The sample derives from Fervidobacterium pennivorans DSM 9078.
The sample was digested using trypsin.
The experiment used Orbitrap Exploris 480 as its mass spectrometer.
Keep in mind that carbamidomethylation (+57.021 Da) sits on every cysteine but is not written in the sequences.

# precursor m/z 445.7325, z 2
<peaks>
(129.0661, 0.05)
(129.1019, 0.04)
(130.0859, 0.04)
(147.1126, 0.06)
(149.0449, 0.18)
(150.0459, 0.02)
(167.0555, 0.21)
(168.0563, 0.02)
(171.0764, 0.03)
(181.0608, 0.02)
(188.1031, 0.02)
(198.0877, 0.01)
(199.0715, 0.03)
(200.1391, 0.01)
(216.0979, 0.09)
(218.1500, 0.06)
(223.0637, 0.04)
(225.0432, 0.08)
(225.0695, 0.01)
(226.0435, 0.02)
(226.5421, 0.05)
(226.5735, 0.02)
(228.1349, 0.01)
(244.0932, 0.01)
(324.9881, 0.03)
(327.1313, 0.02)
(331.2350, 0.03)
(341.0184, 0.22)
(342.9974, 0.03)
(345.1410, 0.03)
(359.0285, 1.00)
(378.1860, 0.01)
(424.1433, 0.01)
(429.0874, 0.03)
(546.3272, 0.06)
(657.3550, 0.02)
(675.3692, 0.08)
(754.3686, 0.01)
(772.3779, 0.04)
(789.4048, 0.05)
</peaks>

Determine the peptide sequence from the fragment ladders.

With m/z 445.7325 and charge 2+, the precursor has a neutral mass of 889.450 Da.

y fragments, read from the C-terminus, starting with one water and one proton (19.018):
y1 147.1126: +128.0948 = K
y2 218.1500: +71.0374 = A
y3 331.2350: +113.0850 = L/I
y5 546.3272: +215.0922 = a gap, perhaps N + T, or Q + S
y6 675.3692: +129.0420 = E
y7 789.4048: +114.0356 = N
Gap from the last y ion to MH+: 101.05 = T

Stepping through the b ions from the N-terminus, beginning from a proton (1.007):
b2 216.0979: +215.0906 = a gap, perhaps N + T, or Q + S
b3 345.1410: +129.0431 = E

What the steps support is TNE[gap 215.0922]LAK; they leave the rest open. L stands for leucine or isoleucine, which have the same mass.

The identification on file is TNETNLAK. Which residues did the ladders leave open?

TN accounts for the 215.0922 gap (calc. 215.091).
The peptide's calculated mass is 889.451 Da.

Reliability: 99%
Identified fragments: 147.1126 (y1); 218.1500 (y2); 331.2350 (y3); 546.3272 (y5); 675.3692 (y6); 789.4048 (y7); 216.0979 (b2); 345.1410 (b3); 129.1019 (y1-18); 130.0859 (y1-17); 200.1391 (y2-18); 657.3550 (y6-18); 772.3779 (y7-17); 198.0877 (b2-18); 199.0715 (b2-17); 327.1313 (b3-18); 188.1031 (a2)